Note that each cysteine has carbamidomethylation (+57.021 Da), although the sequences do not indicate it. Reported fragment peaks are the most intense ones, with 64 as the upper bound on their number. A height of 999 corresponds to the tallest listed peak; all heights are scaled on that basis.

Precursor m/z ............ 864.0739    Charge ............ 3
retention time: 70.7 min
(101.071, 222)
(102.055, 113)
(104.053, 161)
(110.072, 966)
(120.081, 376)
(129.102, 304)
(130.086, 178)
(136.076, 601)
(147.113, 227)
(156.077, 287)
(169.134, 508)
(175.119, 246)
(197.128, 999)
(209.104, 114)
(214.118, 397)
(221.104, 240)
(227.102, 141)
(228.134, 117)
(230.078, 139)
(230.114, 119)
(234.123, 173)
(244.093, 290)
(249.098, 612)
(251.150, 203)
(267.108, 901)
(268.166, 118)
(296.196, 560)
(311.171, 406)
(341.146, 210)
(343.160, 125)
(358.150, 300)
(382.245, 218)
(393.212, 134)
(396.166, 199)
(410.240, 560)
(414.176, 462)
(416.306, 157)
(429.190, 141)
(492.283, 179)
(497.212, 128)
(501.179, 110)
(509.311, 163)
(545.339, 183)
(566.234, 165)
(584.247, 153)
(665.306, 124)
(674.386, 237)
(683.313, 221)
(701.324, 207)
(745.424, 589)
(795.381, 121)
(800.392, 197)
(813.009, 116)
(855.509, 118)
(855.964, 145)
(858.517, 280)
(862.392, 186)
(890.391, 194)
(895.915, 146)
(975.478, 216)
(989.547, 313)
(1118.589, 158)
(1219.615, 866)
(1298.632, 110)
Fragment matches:
147.113	y1
416.306	y3
545.339	y4
674.386	y5
745.424	y6
858.517	y7
989.547	y8
1118.589	y9
895.915	y16++
267.108	b2
414.176	b3
701.324	b6
800.392	b7
129.102	y1-H2O
130.086	y1-NH3
249.098	b2-H2O
396.166	b3-H2O
497.212	b4-H2O
584.247	b5-H2O
683.313	b6-H2O
102.055	a1
228.134	internal VGA
244.093	internal DQ
343.160	internal VGAD
101.071	imm. Q
104.053	imm. M
110.072	imm. H
120.081	imm. F
Potential peptides:
#1 EHFTSVVGADQDDAEMLAEELRK - near certain, 99%
Modified residues: none
Chemical formula: C109H172N30O41S
Backbone bonds with an ion: 12 of 22
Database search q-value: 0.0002
Stretches of unproven order: E1-H2, T4-V6, G8-A14, L21-R22

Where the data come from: Protein cleavage by trypsin. Note that the data were acquired on Q Exactive HF with HCD fragmentation.